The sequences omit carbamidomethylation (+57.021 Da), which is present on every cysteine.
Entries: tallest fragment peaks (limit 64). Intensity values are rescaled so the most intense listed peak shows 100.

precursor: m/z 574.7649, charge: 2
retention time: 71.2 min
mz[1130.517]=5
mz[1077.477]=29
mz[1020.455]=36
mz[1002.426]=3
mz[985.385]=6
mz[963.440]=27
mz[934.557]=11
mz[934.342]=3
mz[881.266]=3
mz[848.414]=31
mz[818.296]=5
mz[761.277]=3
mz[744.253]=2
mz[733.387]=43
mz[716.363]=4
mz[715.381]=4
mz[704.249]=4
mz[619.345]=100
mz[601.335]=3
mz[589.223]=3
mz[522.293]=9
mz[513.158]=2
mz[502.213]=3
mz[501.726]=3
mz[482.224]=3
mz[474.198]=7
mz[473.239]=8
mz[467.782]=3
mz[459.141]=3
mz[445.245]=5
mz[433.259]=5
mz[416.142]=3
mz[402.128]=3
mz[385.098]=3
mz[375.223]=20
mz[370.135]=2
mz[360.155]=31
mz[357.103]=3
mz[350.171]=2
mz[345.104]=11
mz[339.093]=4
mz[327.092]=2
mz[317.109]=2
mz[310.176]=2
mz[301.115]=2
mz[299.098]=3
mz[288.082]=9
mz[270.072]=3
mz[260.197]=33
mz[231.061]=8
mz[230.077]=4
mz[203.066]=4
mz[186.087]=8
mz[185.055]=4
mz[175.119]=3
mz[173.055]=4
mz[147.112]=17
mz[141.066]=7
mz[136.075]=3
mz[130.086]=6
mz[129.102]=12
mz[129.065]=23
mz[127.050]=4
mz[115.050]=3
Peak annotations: 147.11 = y1 +K | 619.35 = y5 | 310.18 = y5^2 | 733.39 = y6 +N | 848.41 = y7 +D | 173.06 = b2 +GD | 301.12 = b4 +AG | 416.14 = b5 +D | 1002.43 = b10 | 129.10 = y1-18 | 130.09 = y1-17 | 473.24 = y4-18 | 601.34 = y5-18 | 715.38 = y6-18 | 716.36 = y6-17 | 513.16 = b6-17 | 985.39 = b10-17
Top candidate: GDAGDNKQDTK
Confidence: 0.85
Lower-ranked matches: something else [0.15]
Modified residues: none
Elemental formula: C44H73N15O21
Error: +4.1 ppm
Share of listed intensity explained: 40%
Backbone bonds with an ion: 5 of 10
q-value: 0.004
Residues whose order the peaks leave open: G1-D2, A3-G4, K7-T10

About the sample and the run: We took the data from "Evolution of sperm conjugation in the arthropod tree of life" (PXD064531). Sample details: organism: Lepyronia quadrangularis; material: spermatostyles (pooled from several males); extract: SDS-PAGE gel slice, in-gel tryptic digest; fraction: gel slice 4. The sample was digested using trypsin. Spectra from Orbitrap Fusion Lumos.